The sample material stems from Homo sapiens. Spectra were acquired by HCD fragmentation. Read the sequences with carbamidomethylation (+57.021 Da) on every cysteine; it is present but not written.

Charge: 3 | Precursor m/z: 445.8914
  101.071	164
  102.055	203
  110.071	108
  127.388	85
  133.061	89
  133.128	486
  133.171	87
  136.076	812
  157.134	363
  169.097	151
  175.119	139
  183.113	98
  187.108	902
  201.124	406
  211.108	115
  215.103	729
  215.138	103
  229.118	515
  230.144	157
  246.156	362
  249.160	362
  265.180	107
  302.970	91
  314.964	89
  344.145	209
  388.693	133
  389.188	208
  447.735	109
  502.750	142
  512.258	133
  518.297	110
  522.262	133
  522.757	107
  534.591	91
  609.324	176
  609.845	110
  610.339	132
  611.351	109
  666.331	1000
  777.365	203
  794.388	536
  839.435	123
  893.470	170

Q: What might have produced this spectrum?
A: {"VDVEVQGPHEAR": "99%"}

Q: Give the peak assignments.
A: imm. Q (101.07); imm. E (102.06); imm. H (110.07); y1 (175.12); a2 (187.11); VE-CO internal (201.12); VE-H2O internal (211.11); b2 (215.10); VE internal (229.12); y2 (246.16); DVE internal (344.15); y7-H2O++ (388.69); y7-NH3++ (389.19); y9-H2O++ (502.75); y4 (512.26); y6 (666.33); y7-NH3 (777.37); y7 (794.39)

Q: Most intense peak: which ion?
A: m/z: 666.331 | Ion: y6 | Description: the last 6 residues (GPHEAR), charge 1+

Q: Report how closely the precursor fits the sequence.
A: Computed m/z 445.8932, giving -4.1 ppm error.

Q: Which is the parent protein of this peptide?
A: Helicase MOV-10 (MOV10, Q9HCE1), residues 124 to 135.

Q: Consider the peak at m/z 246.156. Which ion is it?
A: m/z 246.156 is identified as y2, representing the last 2 residues (AR), charge 1+.